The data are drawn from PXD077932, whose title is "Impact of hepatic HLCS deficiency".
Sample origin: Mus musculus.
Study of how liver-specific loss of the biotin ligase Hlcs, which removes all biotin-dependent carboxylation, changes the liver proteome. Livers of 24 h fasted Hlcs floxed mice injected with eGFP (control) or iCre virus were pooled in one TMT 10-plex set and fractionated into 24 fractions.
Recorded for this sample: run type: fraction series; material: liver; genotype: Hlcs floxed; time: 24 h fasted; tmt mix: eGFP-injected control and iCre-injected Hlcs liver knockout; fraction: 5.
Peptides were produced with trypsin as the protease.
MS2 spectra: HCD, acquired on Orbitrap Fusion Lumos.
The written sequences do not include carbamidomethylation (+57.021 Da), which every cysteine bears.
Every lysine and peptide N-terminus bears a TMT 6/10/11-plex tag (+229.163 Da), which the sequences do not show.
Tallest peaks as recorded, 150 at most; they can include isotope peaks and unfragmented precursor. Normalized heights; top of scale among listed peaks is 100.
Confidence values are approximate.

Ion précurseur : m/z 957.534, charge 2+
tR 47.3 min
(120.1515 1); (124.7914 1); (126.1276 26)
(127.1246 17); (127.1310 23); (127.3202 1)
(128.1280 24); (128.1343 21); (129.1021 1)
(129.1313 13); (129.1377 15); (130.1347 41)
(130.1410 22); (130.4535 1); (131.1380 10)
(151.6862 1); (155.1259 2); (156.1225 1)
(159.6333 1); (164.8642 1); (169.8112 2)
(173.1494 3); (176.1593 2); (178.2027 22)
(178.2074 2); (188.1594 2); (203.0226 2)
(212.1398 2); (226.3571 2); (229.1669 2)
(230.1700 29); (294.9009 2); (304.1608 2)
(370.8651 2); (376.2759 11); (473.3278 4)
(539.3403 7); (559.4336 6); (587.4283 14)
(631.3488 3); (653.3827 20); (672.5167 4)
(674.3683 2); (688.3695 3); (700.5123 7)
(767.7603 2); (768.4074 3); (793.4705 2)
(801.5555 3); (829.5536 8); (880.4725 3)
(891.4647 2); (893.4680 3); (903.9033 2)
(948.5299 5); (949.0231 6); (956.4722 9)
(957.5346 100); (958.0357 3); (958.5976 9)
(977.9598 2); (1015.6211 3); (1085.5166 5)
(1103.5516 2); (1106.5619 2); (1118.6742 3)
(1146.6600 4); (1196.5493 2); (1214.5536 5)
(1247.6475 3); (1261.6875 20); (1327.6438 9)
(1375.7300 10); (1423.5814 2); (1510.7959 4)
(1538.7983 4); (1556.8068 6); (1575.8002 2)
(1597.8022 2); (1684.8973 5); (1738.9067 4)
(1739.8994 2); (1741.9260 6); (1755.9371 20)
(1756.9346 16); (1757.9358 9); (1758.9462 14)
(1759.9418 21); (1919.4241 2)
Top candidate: KLEEGMDNYK, probability 99%
Modified residues: only the fixed ones
Theoretical neutral mass: 1913.0537 Da
Matched intensity: 70%
Backbone bonds with an ion: 8 of 9
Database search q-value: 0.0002
Protein's organism: Mus musculus
Stretches of unproven order: E4-G5
Annotation:
- tag reporter, 126.1276
- tag reporter, 127.1246
- tag reporter, 127.1310
- tag reporter, 128.1280
- tag reporter, 128.1343
- tag reporter, 129.1313
- tag reporter, 129.1377
- tag reporter, 130.1347
- tag reporter, 130.1410
- tag reporter, 131.1380
- tag ion, 230.1700
- y1, 376.2759
- y2, 539.3403
- a1, 559.4336
- b1, 587.4283
- b7 2+, 631.3488
- y3, 653.3827
- a2, 672.5167
- b8 2+, 688.3695
- b2, 700.5123
- y4, 768.4074
- a3, 801.5555
- b3, 829.5536
- precursor-H2O 2+, 948.5299
- precursor-H2O 2+ iso1, 949.0231
- precursor 2+, 957.5346
- precursor 2+ iso1, 958.0357
- b5, 1015.6211
- y7, 1085.5166
- b6, 1146.6600
- y8-H2O, 1196.5493
- y8, 1214.5536
- b7, 1261.6875
- y9, 1327.6438
- b8, 1375.7300
- a9, 1510.7959
- b9, 1538.7983